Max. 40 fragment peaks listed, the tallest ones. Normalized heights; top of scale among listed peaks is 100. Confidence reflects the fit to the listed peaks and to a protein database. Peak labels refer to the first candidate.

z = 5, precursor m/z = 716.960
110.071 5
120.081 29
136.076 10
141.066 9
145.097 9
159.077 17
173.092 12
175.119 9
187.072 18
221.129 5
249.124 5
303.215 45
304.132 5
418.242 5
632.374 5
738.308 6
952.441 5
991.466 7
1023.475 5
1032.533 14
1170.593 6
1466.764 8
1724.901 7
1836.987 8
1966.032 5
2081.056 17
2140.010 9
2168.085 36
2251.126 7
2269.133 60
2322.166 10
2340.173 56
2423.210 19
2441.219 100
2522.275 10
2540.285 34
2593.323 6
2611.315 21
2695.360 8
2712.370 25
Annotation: 175.12: y1; 303.22: y2; 418.24: y3; 632.37: y5; 1032.53: y9; 1466.76: y13; 1836.99: y16; 1966.03: y17; 2081.06: y18; 2168.09: y19; 2269.13: y20; 2340.17: y21; 1170.59: y21^2; 2441.22: y22; 2540.29: y23; 2611.32: y24; 2712.37: y25; 187.07: b2; 2251.13: y20-H2O; 2322.17: y21-H2O; 2423.21: y22-H2O; 2522.28: y23-H2O; 2593.32: y24-H2O; 2695.36: y25-NH3; 738.31: b7-H2O; 952.44: b9-H2O; 1023.48: b10-H2O; 159.08: a2; 145.10: int. TA-CO; 173.09: int. TA; 221.13: int. FT-CO; 249.12: int. FT; 110.07: imm. H; 120.08: imm. F; 136.08: imm. Y
Suggested sequence: GEFTGTYITAVTATSN[Deamidated]EIKESPLHGTQNTIN[Deamidated]KR
Posterior probability: 95%
Mods: deamidation on N16 and deamidation on N31
Calculated mass: 3579.7693 Da
Matched intensity: 94%
Bond coverage: 17 of 32
Protein's organism: Gallus gallus
Stretches of unproven order: G1-E2, F3-I8, I18-E20, S21-H24, G25-N28, T29-I30

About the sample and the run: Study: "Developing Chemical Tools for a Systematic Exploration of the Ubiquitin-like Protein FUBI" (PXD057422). In terms of species, the sample is from Homo sapiens. Sample details: strain: HEK293T; material: cell lysate pulldown; extract: neutravidin affinity pulldown. Cleaved with trypsin. For these measurements the instrument was Orbitrap Exploris 480. The peak lists were processed by MaxQuant, which moves fragments of known charge to their 1+ m/z.